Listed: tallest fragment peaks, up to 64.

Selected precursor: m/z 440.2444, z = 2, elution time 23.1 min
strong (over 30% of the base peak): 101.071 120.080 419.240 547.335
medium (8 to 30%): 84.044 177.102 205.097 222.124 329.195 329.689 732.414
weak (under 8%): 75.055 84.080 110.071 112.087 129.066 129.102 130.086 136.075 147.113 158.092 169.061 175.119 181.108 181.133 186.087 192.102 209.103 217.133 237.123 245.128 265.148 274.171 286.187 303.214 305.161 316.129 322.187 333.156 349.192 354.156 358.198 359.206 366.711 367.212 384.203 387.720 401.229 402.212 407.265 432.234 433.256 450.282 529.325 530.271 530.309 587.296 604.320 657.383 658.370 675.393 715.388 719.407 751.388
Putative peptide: FGQPFRK (confidence 0.99)
Elemental formula: C42H62N12O9
Mass error: -2.3 ppm
Share of listed intensity explained: 76%
Cleavages seen: 6 of 6
Neutral mass: 878.474 Da
Stretches of unproven order: none
Assigned peaks: 84.044 immonium Q-17; 84.080 immonium K-17; 101.071 immonium Q; 112.087 immonium R-17; 120.080 immonium F; 129.102 y1-18; 130.086 y1-17; 147.113 y1; 158.092 int GQ-28; 177.102 a2; 186.087 int GQ; 205.097 b2; 217.133 int PF-28; 245.128 int PF; 274.171 y4^2; 286.187 y2-17; 303.214 y2; 305.161 a3; 316.129 b3-17; 329.689 y5-17^2; 333.156 b3; 358.198 y6-17^2; 366.711 y6^2; 401.229 int PFR; 433.256 y3-17; 450.282 y3; 529.325 y4-18; 530.309 y4-17; 547.335 y4; 658.370 y5-17; 675.393 y5; 715.388 y6-17; 732.414 y6

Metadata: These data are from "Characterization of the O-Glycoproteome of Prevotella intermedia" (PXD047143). Origin (species): Prevotella intermedia ATCC 25611 = DSM 20706. The digest was prepared with trypsin. Instrument used: Orbitrap Fusion Lumos.